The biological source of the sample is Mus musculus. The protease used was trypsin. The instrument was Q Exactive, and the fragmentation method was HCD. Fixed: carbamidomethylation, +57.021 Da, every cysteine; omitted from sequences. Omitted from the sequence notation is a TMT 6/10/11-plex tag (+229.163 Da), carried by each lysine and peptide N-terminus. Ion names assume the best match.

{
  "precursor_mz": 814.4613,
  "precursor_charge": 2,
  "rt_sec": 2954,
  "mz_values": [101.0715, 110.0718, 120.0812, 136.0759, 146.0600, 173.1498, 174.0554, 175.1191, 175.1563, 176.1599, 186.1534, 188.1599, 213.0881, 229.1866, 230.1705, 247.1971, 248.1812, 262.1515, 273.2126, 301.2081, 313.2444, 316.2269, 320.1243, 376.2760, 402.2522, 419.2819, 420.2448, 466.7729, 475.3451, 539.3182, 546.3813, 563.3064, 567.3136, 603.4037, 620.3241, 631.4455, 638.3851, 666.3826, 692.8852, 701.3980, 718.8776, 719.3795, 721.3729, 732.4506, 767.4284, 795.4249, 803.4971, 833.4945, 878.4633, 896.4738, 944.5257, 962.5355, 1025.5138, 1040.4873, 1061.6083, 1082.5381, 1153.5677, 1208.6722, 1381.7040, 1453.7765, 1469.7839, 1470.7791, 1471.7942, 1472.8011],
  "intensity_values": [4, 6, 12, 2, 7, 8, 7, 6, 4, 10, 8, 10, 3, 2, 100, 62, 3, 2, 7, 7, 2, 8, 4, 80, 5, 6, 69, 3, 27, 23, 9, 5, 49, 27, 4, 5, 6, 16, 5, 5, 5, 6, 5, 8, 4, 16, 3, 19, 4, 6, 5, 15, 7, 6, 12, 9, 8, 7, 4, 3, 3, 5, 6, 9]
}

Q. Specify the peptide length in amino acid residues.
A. It contains 10 residues.

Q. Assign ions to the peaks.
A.
ion	m/z
y1 +K	376.2760
y2 +V	475.3451
y3 +A	546.3813
y4 +G	603.4037
y5 +E	732.4506
y6 +T	833.4945
y7 +E	962.5355
y8 +V	1061.6083
y9 +F	1208.6722
b1 +W[+3.9949]	420.2448
b2 +F	567.3136
b3 +V	666.3826
b4 +E	795.4249
b5 +T	896.4738
b6 +E	1025.5138
b7 +G	1082.5381
b8 +A	1153.5677
y7-H2O	944.5257
b5-H2O	878.4633
a2	539.3182
a3	638.3851
a4	767.4284
immonium F	120.0812
tag ion	230.1705

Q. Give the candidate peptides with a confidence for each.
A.
  W[+3.9949]FVETEGAVK | 90%

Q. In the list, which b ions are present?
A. b1, b2, b3, b4, b5, b6, b7 and b8.